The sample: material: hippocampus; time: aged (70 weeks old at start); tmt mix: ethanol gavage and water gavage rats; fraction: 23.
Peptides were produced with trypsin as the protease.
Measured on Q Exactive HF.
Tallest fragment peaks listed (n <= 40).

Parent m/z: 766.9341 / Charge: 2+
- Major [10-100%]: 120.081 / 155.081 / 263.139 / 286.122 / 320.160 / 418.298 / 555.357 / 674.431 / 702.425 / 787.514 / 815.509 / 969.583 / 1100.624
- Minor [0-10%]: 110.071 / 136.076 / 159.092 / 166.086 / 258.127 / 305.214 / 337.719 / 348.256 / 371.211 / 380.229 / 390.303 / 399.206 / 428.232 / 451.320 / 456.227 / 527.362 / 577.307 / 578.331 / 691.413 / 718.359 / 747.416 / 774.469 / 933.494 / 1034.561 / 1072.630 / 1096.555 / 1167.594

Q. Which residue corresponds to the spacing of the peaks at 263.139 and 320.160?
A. The distance between the peaks is 57.021, which fits the residue mass of glycine (G), 57.021.

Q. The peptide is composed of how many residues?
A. Residues: 11.

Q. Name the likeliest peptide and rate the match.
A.
  [TMTpro]-IHFIPGMIGPF (99%)

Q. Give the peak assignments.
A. 110.071: immonium H; 120.081: immonium F; 155.081: internal-PG; 166.086: y1; 263.139: y2; 286.122: internal-PGM; 305.214: cleaved tag; 320.160: y3; 390.303: a1; 399.206: internal-IPGM; 418.298: b1; 456.227: internal-PGMIG; 527.362: a2; 555.357: b2; 674.431: a3; 702.425: b3; 718.359: y7; 787.514: a4; 815.509: b4; 969.583: b6; 1072.630: a7; 1100.624: b7

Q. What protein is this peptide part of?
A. Dedicator of cyto-kinesis 3 (Dock3, F1M4N6), residues 1089 to 1099; number of other genes with the same peptide: 1.

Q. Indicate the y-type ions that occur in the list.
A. y1, y2, y3 and y7.

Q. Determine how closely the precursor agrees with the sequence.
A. Calculated m/z: 766.9346; error: -0.6 ppm.